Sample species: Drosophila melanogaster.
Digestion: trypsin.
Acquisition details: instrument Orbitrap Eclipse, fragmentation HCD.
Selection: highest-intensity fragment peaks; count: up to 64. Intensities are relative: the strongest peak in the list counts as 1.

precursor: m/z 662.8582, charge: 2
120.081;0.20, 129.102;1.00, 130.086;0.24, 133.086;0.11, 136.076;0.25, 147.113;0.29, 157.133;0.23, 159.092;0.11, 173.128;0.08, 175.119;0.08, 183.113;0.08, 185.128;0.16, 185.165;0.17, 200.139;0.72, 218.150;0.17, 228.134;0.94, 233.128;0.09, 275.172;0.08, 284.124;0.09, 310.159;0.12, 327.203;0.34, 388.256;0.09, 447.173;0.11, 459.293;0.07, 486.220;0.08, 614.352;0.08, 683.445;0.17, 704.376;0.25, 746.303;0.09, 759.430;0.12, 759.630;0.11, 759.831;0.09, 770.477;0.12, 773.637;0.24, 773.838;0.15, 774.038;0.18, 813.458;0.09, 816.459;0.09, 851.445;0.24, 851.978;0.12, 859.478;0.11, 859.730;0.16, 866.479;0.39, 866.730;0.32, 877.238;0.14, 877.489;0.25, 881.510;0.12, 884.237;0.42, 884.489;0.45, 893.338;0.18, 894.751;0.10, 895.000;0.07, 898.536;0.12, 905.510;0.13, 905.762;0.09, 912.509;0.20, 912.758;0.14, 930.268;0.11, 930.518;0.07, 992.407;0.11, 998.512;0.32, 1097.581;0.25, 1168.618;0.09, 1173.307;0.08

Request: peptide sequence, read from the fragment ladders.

The precursor m/z of 662.8582 at charge 2+ translates to a neutral mass of 1323.702 Da.

y series (read from the C-terminus; start 19.018, water plus a proton):
y1 147.113: +128.095 = K
y2 275.172: +128.059 = Q
y3 388.256: +113.084 = L/I
y4 459.293: +71.037 = A
y 704.376: +245.083 = maybe M + N; order not shown
y 851.445: +147.069 = F
y 998.512: +147.067 = F
y 1097.581: +99.069 = V
y 1168.618: +71.037 = A
MH+ - last y ion: 156.09 = V with the terminal +57.02

Start at 1.007 (a proton) and follow the b series from the N-terminus:
b2 228.134: +227.127 = maybe A + R, or L/I + N, or Q + V; order not shown
b3 327.203: +99.069 = V

Reading, N- to C-terminus: (cam)-VAVFF[245.083 Da]ALQK (unresolved stretches are given as masses). Any L could be I.

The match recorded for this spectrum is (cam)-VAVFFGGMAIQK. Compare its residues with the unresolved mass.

Gap 245.083 -> GGM (245.083)
The whole peptide comes to 1323.701 Da, against 1323.702 measured.

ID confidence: 0.85
Matched peaks: [(147.113, "y1+"), (275.172, "y2+"), (388.256, "y3+"), (459.293, "y4+"), (704.376, "y7+"), (851.445, "y8+"), (998.512, "y9+"), (1097.581, "y10+"), (1168.618, "y11+"), (228.134, "b2+"), (327.203, "b3+"), (130.086, "y1-NH3+"), (129.102, "a1+"), (200.139, "a2+"), (157.133, "int. AI-CO"), (185.128, "int. AI"), (120.081, "Imm-F")]